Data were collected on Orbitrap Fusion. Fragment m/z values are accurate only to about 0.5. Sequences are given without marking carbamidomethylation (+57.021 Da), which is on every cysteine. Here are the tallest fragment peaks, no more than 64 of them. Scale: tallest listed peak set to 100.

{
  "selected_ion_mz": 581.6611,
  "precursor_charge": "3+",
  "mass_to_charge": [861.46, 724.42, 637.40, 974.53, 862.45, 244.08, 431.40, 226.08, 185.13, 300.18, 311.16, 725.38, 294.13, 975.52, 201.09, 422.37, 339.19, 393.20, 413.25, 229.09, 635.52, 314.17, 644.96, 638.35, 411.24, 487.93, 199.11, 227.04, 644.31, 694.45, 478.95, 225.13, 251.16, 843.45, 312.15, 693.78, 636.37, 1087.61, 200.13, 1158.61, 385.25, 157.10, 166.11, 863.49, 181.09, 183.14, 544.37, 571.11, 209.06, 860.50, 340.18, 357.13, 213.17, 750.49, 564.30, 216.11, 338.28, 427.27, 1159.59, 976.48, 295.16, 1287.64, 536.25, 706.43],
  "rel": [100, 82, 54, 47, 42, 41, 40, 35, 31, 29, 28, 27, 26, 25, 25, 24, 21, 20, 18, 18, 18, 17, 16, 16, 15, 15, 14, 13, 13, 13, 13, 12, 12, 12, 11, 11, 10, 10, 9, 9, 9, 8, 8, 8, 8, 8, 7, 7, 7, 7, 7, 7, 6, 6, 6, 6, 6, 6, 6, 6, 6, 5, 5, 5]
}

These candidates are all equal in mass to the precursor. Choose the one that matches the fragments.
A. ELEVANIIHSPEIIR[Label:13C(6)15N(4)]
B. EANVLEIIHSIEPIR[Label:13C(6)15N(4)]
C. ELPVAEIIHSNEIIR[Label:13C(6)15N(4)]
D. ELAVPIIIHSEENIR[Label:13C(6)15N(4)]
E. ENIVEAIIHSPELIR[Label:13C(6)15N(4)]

The peptide is ENIVEAIIHSPELIR[Label:13C(6)15N(4)] (E). How many b and y ions match? 11 for A, 10 for B, 4 for C, 4 for D and 17 for E.

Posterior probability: 0.99
Labelled peaks: 185.13 = y1 | 216.11 = a2 | 226.08 = b2-H2O | 244.08 = b2 | 339.19 = b3-H2O | 357.13 = b3 | 385.25 = b7(2+) | 393.20 = y3-H2O | 411.24 = y3 | 422.37 = y7-H2O(2+) | 431.40 = y7(2+) | 478.95 = y8-H2O(2+) | 487.93 = y8(2+) | 544.37 = y9(2+) | 635.52 = y11-H2O(2+) | 637.40 = y5 | 644.31 = y11(2+) | 693.78 = y12(2+) | 706.43 = y6-H2O | 724.42 = y6 | 725.38 = y6+i | 750.49 = y13(2+) | 843.45 = y7-H2O | 861.46 = y7 | 862.45 = y7+i | 974.53 = y8 | 975.52 = y8+i | 1087.61 = y9 | 1158.61 = y10 | 1159.59 = y10+i | 1287.64 = y11